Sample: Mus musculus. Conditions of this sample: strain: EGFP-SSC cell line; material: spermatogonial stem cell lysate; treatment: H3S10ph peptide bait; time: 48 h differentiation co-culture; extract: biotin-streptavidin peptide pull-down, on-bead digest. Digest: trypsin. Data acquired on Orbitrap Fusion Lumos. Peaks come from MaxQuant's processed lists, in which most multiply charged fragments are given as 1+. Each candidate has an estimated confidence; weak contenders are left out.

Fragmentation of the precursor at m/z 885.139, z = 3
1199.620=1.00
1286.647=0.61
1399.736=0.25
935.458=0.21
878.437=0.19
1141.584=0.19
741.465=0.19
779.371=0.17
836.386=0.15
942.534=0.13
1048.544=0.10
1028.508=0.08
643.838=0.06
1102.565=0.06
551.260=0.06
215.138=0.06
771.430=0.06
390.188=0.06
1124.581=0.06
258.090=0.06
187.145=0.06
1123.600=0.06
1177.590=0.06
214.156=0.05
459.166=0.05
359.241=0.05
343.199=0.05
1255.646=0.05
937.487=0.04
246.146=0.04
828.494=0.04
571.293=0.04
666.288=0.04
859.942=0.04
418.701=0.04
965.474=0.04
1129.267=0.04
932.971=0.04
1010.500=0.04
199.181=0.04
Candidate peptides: {"QITIIDSPC[Carbamidomethyl]LIISPC[Carbamidomethyl]NSPTALALR": "99%"}
Mods: carbamidomethylation on C9 and carbamidomethylation on C15 | Elemental formula: C115H197N31O36S2 | Monoisotopic mass: 2652.3979 Da | Organism: Mus musculus | Precursor neutral mass: 2652.395 Da
Identified fragments: 1199.620: y11 | 1286.647: y12 | 1399.736: y13 | 1141.584: b10 | 741.465: y7 | 942.534: y9 | 1028.508: b9 | 643.838: y12^2 | 1102.565: y10 | 215.138: int. IT | 771.430: b7 | 1124.581: b10-NH3 | 258.090: int. PC[Carbamidomethyl] | 187.145: int. IT-CO | 1123.600: b10-H2O | 214.156: a2 | 459.166: int. SPC[Carbamidomethyl]N | 359.241: y3 | 343.199: b3 | 828.494: y8 | 1010.500: b9-H2O